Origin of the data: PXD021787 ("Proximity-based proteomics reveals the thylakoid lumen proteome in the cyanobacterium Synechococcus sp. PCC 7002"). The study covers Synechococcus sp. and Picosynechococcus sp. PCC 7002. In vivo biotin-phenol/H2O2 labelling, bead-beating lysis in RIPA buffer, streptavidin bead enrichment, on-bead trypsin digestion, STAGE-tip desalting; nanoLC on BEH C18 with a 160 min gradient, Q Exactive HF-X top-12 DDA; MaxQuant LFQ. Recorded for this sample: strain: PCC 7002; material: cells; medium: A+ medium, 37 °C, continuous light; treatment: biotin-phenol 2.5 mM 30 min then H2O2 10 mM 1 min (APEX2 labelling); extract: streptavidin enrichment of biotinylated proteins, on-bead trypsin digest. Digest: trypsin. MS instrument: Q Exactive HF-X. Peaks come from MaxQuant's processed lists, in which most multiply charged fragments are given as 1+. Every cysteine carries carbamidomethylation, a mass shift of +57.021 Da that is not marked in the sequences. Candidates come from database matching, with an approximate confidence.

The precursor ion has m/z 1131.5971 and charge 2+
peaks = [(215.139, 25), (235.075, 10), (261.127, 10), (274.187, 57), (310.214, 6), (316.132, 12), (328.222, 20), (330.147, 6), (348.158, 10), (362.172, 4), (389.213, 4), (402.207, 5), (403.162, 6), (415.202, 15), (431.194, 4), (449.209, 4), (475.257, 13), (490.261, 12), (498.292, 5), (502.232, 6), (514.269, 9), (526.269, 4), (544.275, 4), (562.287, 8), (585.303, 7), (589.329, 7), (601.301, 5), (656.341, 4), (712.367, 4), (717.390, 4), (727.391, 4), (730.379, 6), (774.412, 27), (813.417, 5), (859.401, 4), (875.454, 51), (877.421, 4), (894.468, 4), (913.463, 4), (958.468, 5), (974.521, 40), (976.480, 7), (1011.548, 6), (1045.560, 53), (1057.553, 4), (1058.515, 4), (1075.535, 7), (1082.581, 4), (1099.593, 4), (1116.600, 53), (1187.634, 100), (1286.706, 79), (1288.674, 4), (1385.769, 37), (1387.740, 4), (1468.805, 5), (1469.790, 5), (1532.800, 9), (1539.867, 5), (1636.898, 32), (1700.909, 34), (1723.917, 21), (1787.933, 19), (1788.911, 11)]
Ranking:
1) TLLM(ox)SPAM(ox)VVAAAVTGQVTDVR 99%
Chemical formula: C96H168N26O32S2; Intensity explained: 89%; From protein: 3-isopropylmalate dehydratase large subunit (leuC, B1XLQ6); Protein positions: 443-464; Residues whose order the peaks leave open: T1-L2, P6-A7, V21-R22
Identified fragments: 274.187: y2, 389.213: y3, 490.261: y4, 589.329: y5, 717.390: y6, 774.412: y7, 875.454: y8, 974.521: y9, 1045.560: y10, 1116.600: y11, 1187.634: y12, 1286.706: y13, 1385.769: y14, 1532.800: y15, 1700.909: y17, 1787.933: y18, 894.468: y18++, 215.139: b2, 328.222: b3, 475.257: b4, 562.287: b5, 730.379: b7, 877.421: b8, 976.480: b9, 1288.674: b13, 1387.740: b14, 1468.805: y15-CH4SO, 1636.898: y17-CH4SO, 310.214: b3-H2O, 498.292: b5-CH4SO, 544.275: b5-H2O, 712.367: b7-H2O, 813.417: b8-CH4SO, 859.401: b8-H2O, 958.468: b9-H2O, 1011.548: b10-CH4SO, 1099.593: prec-CH4SO++, 235.075: int(M(ox)S), 261.127: int(LM(ox)), 316.132: int(PAM(ox)), 330.147: int(LM(ox)S-H2O), 348.158: int(LM(ox)S), 403.162: int(M(ox)SPA), 415.202: int(PAM(ox)V), 514.269: int(PAM(ox)VV), 585.303: int(PAM(ox)VVA)